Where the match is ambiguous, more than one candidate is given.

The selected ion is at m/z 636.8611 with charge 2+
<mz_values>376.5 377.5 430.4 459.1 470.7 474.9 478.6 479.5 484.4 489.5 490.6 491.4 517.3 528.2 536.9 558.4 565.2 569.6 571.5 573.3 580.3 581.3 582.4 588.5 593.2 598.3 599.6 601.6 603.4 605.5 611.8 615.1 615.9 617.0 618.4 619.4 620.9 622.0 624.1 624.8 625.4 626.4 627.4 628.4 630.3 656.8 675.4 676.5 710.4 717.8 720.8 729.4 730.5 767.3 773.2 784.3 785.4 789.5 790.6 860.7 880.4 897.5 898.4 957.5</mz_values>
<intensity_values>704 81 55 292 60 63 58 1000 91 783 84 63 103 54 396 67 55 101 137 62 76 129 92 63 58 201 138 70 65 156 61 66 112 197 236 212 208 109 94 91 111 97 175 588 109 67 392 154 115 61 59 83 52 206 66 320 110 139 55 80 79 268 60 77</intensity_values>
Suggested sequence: LSDPANWLK[+229.1629]
Est. probability: 99%
Mods: a TMT 6/10/11-plex tag on K9 | Formula: C56[13C]4H94N13[15N]O16 | Calculated monoisotopic mass: 1271.7077 Da | Precursor error: -0.0 ppm | Share of listed intensity explained: 44% | Backbone bonds with an ion: 6 of 8 | From protein: Cadherin-2 (Cdh2, P15116) | Position in protein: 537-545 | Protein's organism: Mus musculus | Measured neutral mass: 1271.708 Da
Assigned peaks: 479.5 = y6²⁺; 484.4 = b5; 489.5 = y2; 490.6 = y2 M+1; 536.9 = y7²⁺; 581.3 = b6-NH3; 598.3 = b6; 675.4 = y3; 676.5 = y3 M+1; 767.3 = b7-NH3; 784.3 = b7; 785.4 = b7 M+1; 789.5 = y4; 790.6 = y4 M+1; 880.4 = b8-NH3; 897.5 = b8; 898.4 = b8 M+1; 957.5 = y6

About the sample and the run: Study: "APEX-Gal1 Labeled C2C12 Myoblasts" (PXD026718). Origin (species): Mus musculus. Proteolysis was carried out with trypsin. Spectra were recorded on Orbitrap Fusion using CID fragmentation. Fragment masses are of low resolution, good to about 0.5 m/z.